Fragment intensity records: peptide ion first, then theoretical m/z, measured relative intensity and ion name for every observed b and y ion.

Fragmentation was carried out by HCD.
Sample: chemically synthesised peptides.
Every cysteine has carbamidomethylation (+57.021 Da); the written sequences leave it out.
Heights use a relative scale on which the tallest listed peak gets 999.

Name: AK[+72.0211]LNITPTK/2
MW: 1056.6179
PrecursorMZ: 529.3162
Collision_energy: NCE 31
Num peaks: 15
147.113 175 y1
248.160 89 y2
272.160 999 b2
345.213 876 y3
385.245 110 b3
446.261 268 y4
493.798 104 y8²⁺
499.287 27 b4
559.345 69 y5
612.372 19 b5
673.388 587 y6
713.419 20 b6
786.472 942 y7
911.520 2 b8
986.588 17 y8

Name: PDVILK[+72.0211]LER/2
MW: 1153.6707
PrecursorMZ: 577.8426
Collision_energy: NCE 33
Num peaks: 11
175.119 549 y1
213.087 24 b2
304.162 29 y2
312.155 185 b3
365.727 142 y5²⁺
417.246 285 y3
425.239 154 b4
538.324 33 b5
617.362 999 y4
730.446 843 y5
843.530 116 y6

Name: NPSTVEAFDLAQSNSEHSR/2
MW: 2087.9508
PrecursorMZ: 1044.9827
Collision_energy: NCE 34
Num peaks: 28
175.119 184 y1
212.103 638 b2
262.151 220 y2
299.135 152 b3
399.210 365 y3
400.183 207 b4
499.251 144 b5
528.253 72 y4
615.284 136 y5
628.294 205 b6
699.331 141 b7
729.327 196 y6
795.861 45 y14²⁺
816.359 675 y7
846.399 57 b8
944.418 594 y8
961.426 73 b9
987.961 58 y18²⁺
1015.455 946 y9
1128.539 959 y10
1243.566 904 y11
1390.635 999 y12
1461.672 862 y13
1590.714 895 y14
1689.783 308 y15
1690.755 391 b16
1790.830 197 y16
1877.862 117 y17

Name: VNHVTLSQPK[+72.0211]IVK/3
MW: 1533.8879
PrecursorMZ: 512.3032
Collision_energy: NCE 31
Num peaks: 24
147.113 560 y1
176.092 13 b3²⁺
214.119 11 b2
246.181 104 y2
276.150 60 b5²⁺
328.721 302 y5²⁺
332.692 20 b6²⁺
351.178 245 b3
359.265 60 y3
440.238 33 b8²⁺
450.246 147 b4
488.764 14 b9²⁺
551.294 211 b5
559.381 62 y4
588.822 12 b10²⁺
656.434 999 y5
664.378 118 b6
751.410 104 b7
784.493 24 y6
871.525 45 y7
879.468 23 b8
984.609 8 y8
1085.656 8 y9
1435.827 2 y12

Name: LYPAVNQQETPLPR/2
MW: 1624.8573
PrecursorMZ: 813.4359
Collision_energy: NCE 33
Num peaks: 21
175.119 137 y1
272.172 361 y2
277.155 185 b2
374.207 49 b3
385.256 43 y3
445.245 58 b4
482.309 505 y4
541.783 18 y9²⁺
544.313 13 b5
583.356 360 y5
658.356 24 b6
675.362 739 y12²⁺
712.399 333 y6
756.894 47 y13²⁺
840.457 426 y7
968.516 325 y8
1043.516 15 b9
1082.559 999 y9
1181.627 483 y10
1252.664 301 y11
1349.717 788 y12

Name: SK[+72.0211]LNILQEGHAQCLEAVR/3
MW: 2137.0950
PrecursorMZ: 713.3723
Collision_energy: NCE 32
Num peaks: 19
175.119 837 y1
201.123 233 b3²⁺
258.145 208 b4²⁺
288.155 999 b2
345.224 369 y3
371.229 229 b6²⁺
401.239 509 b3
515.282 103 b4
542.272 20 y9²⁺
570.783 40 y10²⁺
587.351 12 y5
635.304 7 y11²⁺
696.367 325 b12²⁺
741.451 9 b6
875.440 92 y7
925.981 11 y16²⁺
982.499 16 b17²⁺
1055.573 14 b9
1140.558 60 y10

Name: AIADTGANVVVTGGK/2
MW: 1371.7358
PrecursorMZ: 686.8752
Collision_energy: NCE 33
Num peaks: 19
147.113 267 y1
185.128 999 b2
204.134 84 y2
256.166 173 b3
261.156 289 y3
362.203 607 y4
371.193 88 b4
461.272 544 y5
472.240 77 b5
560.340 490 y6
659.409 231 y7
714.342 32 b8
773.452 364 y8
813.410 30 b9
844.489 406 y9
901.510 727 y10
1002.558 454 y11
1117.585 445 y12
1188.622 808 y13

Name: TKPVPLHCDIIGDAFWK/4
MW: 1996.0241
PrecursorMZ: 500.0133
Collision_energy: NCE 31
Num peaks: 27
147.113 397 y1
164.105 35 b3²⁺
213.639 6 b4²⁺
230.150 736 b2
262.166 43 b5²⁺
276.152 31 y4²⁺
327.203 45 b3
333.192 597 y2
362.177 3 y6²⁺
418.719 62 y7²⁺
426.271 78 b4
467.252 31 b8²⁺
480.261 283 y3
524.766 350 b9²⁺
551.298 378 y4
581.308 498 b10²⁺
636.408 11 b6
637.850 25 b11²⁺
666.325 212 y5
723.346 999 y6
759.393 9 b14²⁺
773.467 37 b7
832.927 2 b15²⁺
836.430 176 y7
948.495 10 y16²⁺
1048.524 62 b9
1161.609 14 b10

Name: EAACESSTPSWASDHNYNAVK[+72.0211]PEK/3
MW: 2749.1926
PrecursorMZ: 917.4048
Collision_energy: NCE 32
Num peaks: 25
147.113 225 y1
201.087 163 b2
272.124 169 b3
276.155 289 y2
373.208 999 y3
573.324 731 y4
636.323 81 y10²⁺
672.393 22 y5
693.836 42 y11²⁺
737.352 51 y12²⁺
772.871 141 y13²⁺
857.473 195 y7
865.910 207 y14²⁺
909.426 387 y15²⁺
957.953 434 y16²⁺
1008.477 110 y17²⁺
1020.536 54 y8
1051.993 528 y18²⁺
1095.509 235 y19²⁺
1134.579 60 y9
1160.030 71 y20²⁺
1271.638 135 y10
1386.665 55 y11
1473.697 14 y12
1914.898 18 y16

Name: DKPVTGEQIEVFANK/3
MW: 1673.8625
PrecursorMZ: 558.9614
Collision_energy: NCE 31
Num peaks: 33
147.113 580 y1
240.134 116 y4²⁺
244.129 935 b2
261.156 587 y2
289.668 40 y5²⁺
299.663 9 b6²⁺
332.193 753 y3
341.182 30 b3
364.185 115 b7²⁺
410.732 37 y7²⁺
428.214 143 b8²⁺
440.250 181 b4
479.261 999 y4
484.756 31 b9²⁺
541.298 153 b5
549.277 45 b10²⁺
578.330 639 y5
598.320 165 b6
618.317 31 y11²⁺
667.851 20 y12²⁺
672.346 30 b12²⁺
707.372 864 y6
707.864 45 b13²⁺
716.378 55 y13²⁺
727.362 398 b7
780.425 29 y14²⁺
820.456 438 y7
855.421 917 b8
948.515 56 y8
968.505 28 b9
1077.557 20 y9
1097.547 140 b10
1235.627 8 y11

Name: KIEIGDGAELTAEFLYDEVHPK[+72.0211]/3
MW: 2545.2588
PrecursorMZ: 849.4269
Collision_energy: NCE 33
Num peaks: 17
110.071 262 y1²⁺
371.229 137 b3
484.313 116 b4
564.301 128 b11²⁺
656.361 190 b6
681.357 231 y5
784.420 311 b8
796.384 508 y6
817.409 592 y13²⁺
913.463 626 b9
959.447 999 y7
1026.547 325 b10
1072.531 909 y8
1127.594 164 b11
1198.631 202 b12
1219.599 416 y9
1327.674 235 b13

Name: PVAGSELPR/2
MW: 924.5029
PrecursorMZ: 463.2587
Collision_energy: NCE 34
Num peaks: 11
175.119 48 y1
197.128 195 b2
268.166 45 b3
272.172 62 y2
325.187 13 b4
385.256 79 y3
514.298 24 y4
601.330 38 y5
658.352 228 y6
729.389 999 y7
828.457 313 y8

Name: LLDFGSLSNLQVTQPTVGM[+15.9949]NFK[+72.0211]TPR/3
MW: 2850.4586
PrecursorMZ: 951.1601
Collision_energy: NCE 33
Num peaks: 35
175.119 122 y1
227.175 202 b2
272.172 494 y2
287.171 9 y4²⁺
342.202 297 b3
373.219 360 y3
417.727 7 y6²⁺
489.271 49 b4
519.755 14 y8²⁺
546.292 42 b5
569.290 26 y9²⁺
573.336 223 y4
633.324 122 b6
668.340 410 y11²⁺
720.404 137 y5
746.408 108 b7
833.440 68 b8
834.447 229 y6
947.483 244 b9
981.482 102 y7
1038.504 674 y8
1060.567 238 b10
1137.572 216 y9
1153.594 38 y20²⁺
1188.626 137 b11
1238.620 118 y10
1255.639 38 y22²⁺
1287.694 49 b12
1290.654 13 b23²⁺
1335.673 999 y11
1388.742 10 b13
1463.731 75 y12
1516.801 13 b14
1564.779 85 y13
1663.847 23 y14